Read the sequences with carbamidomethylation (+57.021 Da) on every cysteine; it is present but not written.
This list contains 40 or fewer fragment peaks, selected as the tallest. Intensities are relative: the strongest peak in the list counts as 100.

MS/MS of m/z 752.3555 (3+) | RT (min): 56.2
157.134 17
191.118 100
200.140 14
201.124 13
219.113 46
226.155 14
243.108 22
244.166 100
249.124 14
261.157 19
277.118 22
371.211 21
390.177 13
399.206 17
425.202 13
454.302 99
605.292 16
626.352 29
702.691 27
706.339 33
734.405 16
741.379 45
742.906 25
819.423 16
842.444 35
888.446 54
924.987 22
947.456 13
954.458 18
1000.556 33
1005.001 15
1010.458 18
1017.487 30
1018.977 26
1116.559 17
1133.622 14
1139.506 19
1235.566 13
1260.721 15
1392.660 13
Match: AFENDSAKFEVEFDGDPLPK
Assignment confidence: 0.99
Theoretical neutral mass: 2254.0430 Da
Cleavages seen: 11 of 19
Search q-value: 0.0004
Neutral mass: 2254.045 Da
Interpreted peaks: a2 (191.118); internal AK (200.140); b2 (219.113); y2-H2O (226.155); y2 (244.166); internal FE-CO (249.124); internal FE (277.118); y4 (454.302); y6 (626.352); y7 (741.379); y8 (888.446); y17²⁺ (954.458); b9 (1010.458); y9 (1017.487); y18²⁺ (1018.977); y10 (1116.559); b10 (1139.506); y12 (1392.660)

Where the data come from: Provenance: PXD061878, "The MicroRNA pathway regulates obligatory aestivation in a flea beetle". The sample originates from Psylliodes chrysocephalus. Conditions of this sample: material: whole body, adult females (pool of 4). Protease: trypsin. Fragment spectra were generated by HCD and measured on Q Exactive.